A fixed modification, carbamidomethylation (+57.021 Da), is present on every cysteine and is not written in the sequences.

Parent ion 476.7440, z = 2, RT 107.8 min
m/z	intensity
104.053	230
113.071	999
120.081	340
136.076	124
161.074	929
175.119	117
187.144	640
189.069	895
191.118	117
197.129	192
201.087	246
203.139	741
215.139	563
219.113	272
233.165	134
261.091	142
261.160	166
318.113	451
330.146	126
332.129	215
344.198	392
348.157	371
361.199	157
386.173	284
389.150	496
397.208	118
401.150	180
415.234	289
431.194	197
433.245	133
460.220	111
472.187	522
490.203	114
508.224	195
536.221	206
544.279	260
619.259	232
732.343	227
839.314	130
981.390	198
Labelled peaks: y2 (203.139), b2 (189.069), b3 (318.113), b4 (389.150), b5 (536.221), b7-H2O (732.343), a2 (161.074), a5 (508.224), internal EAF-H2O (330.146), internal MEA (332.129), internal EAF (348.157), internal AFLT (433.245), M immonium (104.053), F immonium (120.081)
Putative peptide: GMEAFLTIA, probability 98%
Modifications: none; Calculated monoisotopic mass: 951.4736 Da; Intensity explained: 45%; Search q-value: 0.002; Protein match: Cytosol aminopeptidase domain-containing protein (g.27273, A0A1B6GLC1); Position in protein: 159-167; Observed mass: 951.473 Da; Specificity: one end was not made by the enzyme

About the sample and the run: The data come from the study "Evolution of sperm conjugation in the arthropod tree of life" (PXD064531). The sample: organism: Cuerna striata; material: spermatostyles (pooled from several males); extract: SDS-PAGE gel slice, in-gel tryptic digest; fraction: gel slice 4. Protein digestion was performed with trypsin. Tandem mass spectra were obtained on Orbitrap Fusion Lumos.